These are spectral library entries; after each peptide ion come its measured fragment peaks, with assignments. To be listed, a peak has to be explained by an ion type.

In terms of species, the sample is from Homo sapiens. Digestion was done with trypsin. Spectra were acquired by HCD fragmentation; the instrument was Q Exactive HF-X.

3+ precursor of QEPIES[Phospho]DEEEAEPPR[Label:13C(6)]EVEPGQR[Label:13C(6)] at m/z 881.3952
[211.145,15] internal PI
[230.114,21] a2
[240.098,19] b2-H2O
[241.080,7] b2-NH3
[258.109,18] b2
[338.135,13] b3-NH3
[340.188,11] internal EPI
[355.164,3] b3
[450.236,3] b4-H2O
[451.222,4] b4-NH3
[463.273,33] y4
[540.307,3] y9^2+
[580.324,5] y10-NH3^2+
[588.830,85] y10^2+
[688.870,18] y12^2+
[714.394,5] internal PPR[Label:13C(6)]EVE
[753.393,17] y13^2+
[795.695,62] y20^3+
[817.913,18] y14^2+
[873.424,11] y15-H2O^2+
[875.390,13] precursor-H2O^3+
[939.948,16] y16^2+
[974.460,39] y17-H3PO4^2+
[1023.444,13] y17^2+
[1038.980,87] y18-H3PO4^2+
[1078.965,8] y18-H2O^2+
[1087.979,4] y18^2+
[1095.523,17] y19-H3PO4^2+
[1144.053,100] y20-H3PO4^2+
[1159.634,5] y10-NH3
[1176.657,8] y10
[1193.045,15] y20^2+
ID confidence: confident, 99%

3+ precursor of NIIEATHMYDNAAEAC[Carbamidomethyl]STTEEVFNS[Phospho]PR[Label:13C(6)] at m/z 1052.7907
[200.140,54] a2
[228.135,43] b2
[278.192,100] y2
[341.219,16] b3
[445.191,24] y3
[461.256,16] y4-H3PO4
[559.234,17] y4
[608.324,34] y5-H3PO4
[642.342,18] b6
[651.791,27] b11^2+
[687.313,60] b12^2+
[706.300,48] y5
[805.370,31] y6
[836.438,22] y7-H3PO4
[910.448,23] b8
[916.401,17] y7-H2O
[934.409,24] y7
[965.478,24] y8-H3PO4
[1063.464,21] y8
[1066.529,31] y9-H3PO4
[1073.514,23] b9
[1164.506,38] y9
[1167.572,26] y10-H3PO4
[1265.552,27] y10
[1352.593,37] y11
[1373.627,45] b12
[1444.655,37] b13
[1485.663,17] y13-H3PO4
[1512.651,21] y26-H2O^2+
[1573.701,44] b14
[1644.746,33] b15
ID confidence: confident, 99%

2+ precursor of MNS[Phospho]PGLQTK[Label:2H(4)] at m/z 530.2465
[229.065,33] b2-NH3
[246.091,25] b2
[252.187,28] y2
[268.166,12] internal PGL
[315.113,16] b3-H3PO4
[324.206,23] y6^2+
[358.717,40] y7-H3PO4^2+
[362.235,14] y3-H2O
[380.244,16] y3
[413.092,20] b3
[415.739,25] y8-H3PO4^2+
[493.330,15] y4
[550.354,31] y5
[647.404,100] y6
[716.425,34] y7-H3PO4
[814.411,12] y7
[830.465,41] y8-H3PO4
[911.414,10] y8-NH3
ID confidence: confident, 99%

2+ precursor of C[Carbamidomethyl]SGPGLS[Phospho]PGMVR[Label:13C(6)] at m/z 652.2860
[212.104,7] internal GPG
[220.076,28] a2
[230.060,8] b2-H2O
[248.071,23] b2
[280.209,10] y2
[287.082,20] b3-H2O
[305.092,25] b3
[411.249,4] y3
[441.158,3] b5-H2O
[451.255,57] y9-H3PO4^2+
[459.170,3] b5
[468.272,8] y4
[479.767,29] y10-H3PO4^2+
[500.244,32] y9^2+
[523.285,4] y11-H3PO4^2+
[528.755,10] y10^2+
[565.324,100] y5
[603.299,7] precursor-H3PO4^2+
[634.347,35] y6-H3PO4
[641.274,4] b7-H3PO4
[714.310,3] y6-H2O
[732.321,14] y6
[747.430,23] y7-H3PO4
[804.451,41] y8-H3PO4
[845.407,3] y7
[901.503,48] y9-H3PO4
[958.526,52] y10-H3PO4
[999.482,13] y9
[1038.492,3] y10-H2O
[1045.559,11] y11-H3PO4
[1056.505,11] y10
ID confidence: confident, 99%

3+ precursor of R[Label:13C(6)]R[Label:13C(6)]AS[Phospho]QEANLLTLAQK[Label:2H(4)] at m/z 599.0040
[233.158,19] b4-H3PO4^2+
[261.188,13] y2-H2O
[262.170,25] y2-NH3
[279.197,12] y2
[297.188,23] b5-H3PO4^2+
[350.234,18] y3
[361.709,16] b6-H3PO4^2+
[397.230,10] b7-H3PO4^2+
[410.698,27] b6^2+
[446.218,17] b7^2+
[454.249,17] b8-H3PO4^2+
[503.237,60] b8^2+
[510.791,19] b9-H3PO4^2+
[559.780,50] b9^2+
[564.368,18] y5
[566.346,100] precursor-H3PO4^3+
[567.336,18] b10-H3PO4^2+
[593.329,17] precursor-NH3^3+
[616.323,17] b10^2+
[617.858,24] b11-H3PO4^2+
[657.840,64] b11-H2O^2+
[666.847,10] b11^2+
[674.401,19] b12-H3PO4^2+
[677.453,17] y6
[709.918,31] b13-H3PO4^2+
[773.951,18] b14-H3PO4^2+
[904.575,9] y8
ID confidence: confident, 99%